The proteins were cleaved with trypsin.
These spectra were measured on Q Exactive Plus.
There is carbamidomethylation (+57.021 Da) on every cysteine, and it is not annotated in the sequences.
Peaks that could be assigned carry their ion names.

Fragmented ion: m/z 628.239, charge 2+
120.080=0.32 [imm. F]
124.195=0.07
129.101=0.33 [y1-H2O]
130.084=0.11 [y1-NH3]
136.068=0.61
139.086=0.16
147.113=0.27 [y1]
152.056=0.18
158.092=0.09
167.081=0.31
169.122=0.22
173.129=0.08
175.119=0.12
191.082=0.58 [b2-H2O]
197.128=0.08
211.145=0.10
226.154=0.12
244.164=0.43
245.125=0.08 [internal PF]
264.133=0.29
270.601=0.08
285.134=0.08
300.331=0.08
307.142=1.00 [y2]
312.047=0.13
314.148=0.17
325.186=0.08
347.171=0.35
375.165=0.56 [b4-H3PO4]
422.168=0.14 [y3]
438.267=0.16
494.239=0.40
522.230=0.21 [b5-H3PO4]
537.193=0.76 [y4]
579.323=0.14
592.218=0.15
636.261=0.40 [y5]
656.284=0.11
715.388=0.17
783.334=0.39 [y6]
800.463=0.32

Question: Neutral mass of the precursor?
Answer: Take the m/z, subtract 1.00728, multiply what remains by 2, and you get 1254.463 Da.

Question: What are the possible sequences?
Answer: [Gln->pyro-Glu]-QPS[Phospho]PFVDDCK (confidence 99%)

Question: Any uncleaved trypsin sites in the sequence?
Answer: No, none.